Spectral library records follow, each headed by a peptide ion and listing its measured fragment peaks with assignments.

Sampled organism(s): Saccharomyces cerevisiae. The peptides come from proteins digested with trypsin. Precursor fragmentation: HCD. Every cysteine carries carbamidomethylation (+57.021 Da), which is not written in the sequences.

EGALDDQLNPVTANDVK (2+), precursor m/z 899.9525
129.103 19 y1-H2O
147.114 19 y1
173.506 61
175.120 18
187.073 16 b2
243.111 15
244.095 13
258.111 31 b3
325.191 15 int. LNP
415.202 16
468.214 16 b5-H2O
475.255 15 y4
545.274 13
546.294 18 y5
647.343 34 y6
659.317 19
711.302 12 b7-H2O
741.845 14
750.355 100
752.379 12
753.366 13
774.347 13
843.466 98 y8
854.409 16
925.447 19
944.453 26
957.509 45 y9
1046.531 41
1070.595 29 y10
1072.515 19
1108.569 15
1139.547 19
1209.623 22
1251.682 69
1259.604 12
1331.611 14
1345.657 12
1428.711 16 y13
1438.707 16 b14
1499.706 18
P(correct): 99%